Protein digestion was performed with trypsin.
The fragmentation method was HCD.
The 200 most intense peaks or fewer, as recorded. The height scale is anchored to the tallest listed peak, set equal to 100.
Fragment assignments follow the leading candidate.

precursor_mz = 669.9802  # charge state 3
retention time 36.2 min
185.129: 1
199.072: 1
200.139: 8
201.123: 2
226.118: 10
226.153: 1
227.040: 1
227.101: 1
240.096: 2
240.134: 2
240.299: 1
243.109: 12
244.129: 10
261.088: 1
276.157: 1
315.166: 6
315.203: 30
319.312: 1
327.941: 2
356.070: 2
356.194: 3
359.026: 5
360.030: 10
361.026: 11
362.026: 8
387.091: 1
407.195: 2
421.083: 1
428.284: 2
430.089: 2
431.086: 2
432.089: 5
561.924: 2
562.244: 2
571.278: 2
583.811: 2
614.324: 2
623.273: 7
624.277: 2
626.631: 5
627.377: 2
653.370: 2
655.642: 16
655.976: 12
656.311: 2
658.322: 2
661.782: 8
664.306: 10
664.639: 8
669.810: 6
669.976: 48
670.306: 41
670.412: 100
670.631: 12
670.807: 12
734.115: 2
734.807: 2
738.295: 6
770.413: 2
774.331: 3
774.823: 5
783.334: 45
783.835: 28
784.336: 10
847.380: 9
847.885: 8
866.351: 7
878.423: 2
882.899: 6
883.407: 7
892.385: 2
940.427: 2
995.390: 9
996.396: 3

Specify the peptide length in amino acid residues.
17 amino acid residues.

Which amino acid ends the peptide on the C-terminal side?
It is lysine (K).

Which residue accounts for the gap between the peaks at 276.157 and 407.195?
Subtraction gives 131.038, which matches the residue mass of methionine (M) (131.040).

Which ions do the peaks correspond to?
276.157 is y2 +EK | 407.195 is y3 +M | 623.273 is y5 +SE | 738.295 is y6 +D | 866.351 is y7 +Q | 995.390 is y8 +E | 562.244 is y9++ +K | 734.807 is y12++ +ETD | 783.334 is y13++ +P | 847.380 is y14++ +K | 882.899 is y15++ +A | 626.631 is y16+++ +L | 244.129 is b2 +[Carbamyl]-SL | 315.166 is b3 +A | 774.331 is y13-H2O++ | 774.823 is y13-NH3++ | 226.118 is b2-H2O | 664.306 is precursor-NH3+++ | 669.976 is precursor+++ | 185.129 is int(LA) | 200.139 is int(AK) | 226.153 is int(KP) | 227.101 is int(PE) | 261.088 is int(EM) | 624.277 is y5 M+1 | 664.639 is precursor-NH3+++ M+1 | 670.306 is precursor+++ M+1 | 783.835 is y13++ M+1 | 784.336 is y13++ M+2 | 847.885 is y14++ M+1 | 883.407 is y15++ M+1 | 996.396 is y8 M+1

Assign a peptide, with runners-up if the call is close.
[Carbamyl]-SLAKPETDKEQDSEMEK
Reliability: 0.99